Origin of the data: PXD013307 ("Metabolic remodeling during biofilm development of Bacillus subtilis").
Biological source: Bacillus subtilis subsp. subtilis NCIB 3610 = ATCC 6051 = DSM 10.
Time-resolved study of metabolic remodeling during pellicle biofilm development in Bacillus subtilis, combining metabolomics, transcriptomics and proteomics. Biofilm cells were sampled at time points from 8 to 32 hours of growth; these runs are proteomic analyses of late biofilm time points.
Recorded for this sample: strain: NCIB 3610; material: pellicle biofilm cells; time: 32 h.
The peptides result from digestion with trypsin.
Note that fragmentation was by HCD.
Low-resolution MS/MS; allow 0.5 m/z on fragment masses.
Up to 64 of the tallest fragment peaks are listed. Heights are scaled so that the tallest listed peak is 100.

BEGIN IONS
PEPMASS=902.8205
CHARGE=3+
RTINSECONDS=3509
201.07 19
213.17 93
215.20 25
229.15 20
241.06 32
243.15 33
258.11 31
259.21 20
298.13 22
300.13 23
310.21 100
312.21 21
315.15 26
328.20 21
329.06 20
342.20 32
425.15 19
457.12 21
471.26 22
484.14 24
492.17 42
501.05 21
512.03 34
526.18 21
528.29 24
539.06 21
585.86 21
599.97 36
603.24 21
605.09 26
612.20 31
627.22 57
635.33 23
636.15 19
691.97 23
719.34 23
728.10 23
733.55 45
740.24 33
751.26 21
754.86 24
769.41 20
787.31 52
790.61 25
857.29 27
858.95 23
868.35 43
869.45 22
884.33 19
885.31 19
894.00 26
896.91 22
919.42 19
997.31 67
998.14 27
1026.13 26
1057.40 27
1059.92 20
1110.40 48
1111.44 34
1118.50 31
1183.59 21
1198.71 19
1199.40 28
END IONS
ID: LVEEGKLTAQEALTLIEKLDSDYK, probability 99%
Elemental formula: C120H200N28O42; Precursor error: +0.8 ppm; Intensity explained: 56%; Source protein: Uncharacterized protein YvlB (yvlB, O34628); Location: 11-34; Organism: Bacillus subtilis
Fragment ions:
mz,ion
310.21,y2 +YK
425.15,y3 +D
512.03,y4 +S
627.22,y5 +D
740.24,y6 +L
868.35,y7 +K
997.31,y8 +E
1110.40,y9 +I
612.20,y10^2+ +L
719.34,y12^2+ +LT
754.86,y13^2+ +A
1026.13,y18^2+
1118.50,y20^2+ +GK
1183.59,y21^2+ +E
213.17,b2 +LV
342.20,b3 +E
528.29,b5 +EG
769.41,b7 +KL
1198.71,b11
599.97,b11^2+
635.33,b12^2+ +A
691.97,b13^2+ +L
1199.40,b22^2+
751.26,b7-18
733.55,b14-18^2+
471.26,b4 or b9^2+
896.91,precursor-18^3+
869.45,y7 isotope
998.14,y8 isotope
1111.44,y9 isotope